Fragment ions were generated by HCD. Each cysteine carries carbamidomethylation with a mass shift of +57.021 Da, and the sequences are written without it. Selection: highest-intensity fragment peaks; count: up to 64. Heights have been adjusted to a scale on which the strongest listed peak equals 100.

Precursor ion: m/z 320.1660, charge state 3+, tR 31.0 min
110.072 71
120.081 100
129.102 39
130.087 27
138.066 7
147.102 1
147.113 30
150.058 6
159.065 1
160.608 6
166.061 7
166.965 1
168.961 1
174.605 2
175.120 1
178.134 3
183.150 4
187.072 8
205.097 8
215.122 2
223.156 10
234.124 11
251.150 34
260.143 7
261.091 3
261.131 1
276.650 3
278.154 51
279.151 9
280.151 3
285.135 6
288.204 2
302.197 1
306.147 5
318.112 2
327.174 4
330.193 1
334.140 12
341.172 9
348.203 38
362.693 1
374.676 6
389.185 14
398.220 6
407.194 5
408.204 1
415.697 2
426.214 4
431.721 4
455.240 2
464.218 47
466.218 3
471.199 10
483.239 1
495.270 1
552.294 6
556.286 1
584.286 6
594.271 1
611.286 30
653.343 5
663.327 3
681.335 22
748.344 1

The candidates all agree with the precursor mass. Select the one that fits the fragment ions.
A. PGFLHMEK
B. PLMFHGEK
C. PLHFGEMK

Final answer: C, PLHFGEMK.

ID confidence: 99%
Fragment ions:
147.113 y1 +K
278.154 y2 +M
407.194 y3 +E
464.218 y4 +G
611.286 y5 +F
306.147 y5++
748.344 y6 +H
374.676 y6++
348.203 b3 +PLH
174.605 b3++
495.270 b4 +F
552.294 b5 +G
276.650 b5++
681.335 b6 +E
341.172 b6++
129.102 y1-H2O
130.087 y1-NH3
260.143 y2-H2O
389.185 y3-H2O
330.193 b3-H2O
663.327 b6-H2O
183.150 a2
653.343 a6
187.072 int(GE)
205.097 int(FG)
223.156 int(LH-CO)
251.150 int(LH)
261.091 int(EM)
285.135 int(HF)
318.112 int(GEM)
334.140 int(FGE)
398.220 int(LHF)
455.240 int(LHFG)
471.199 int(HFGE)
110.072 imm H
120.081 imm F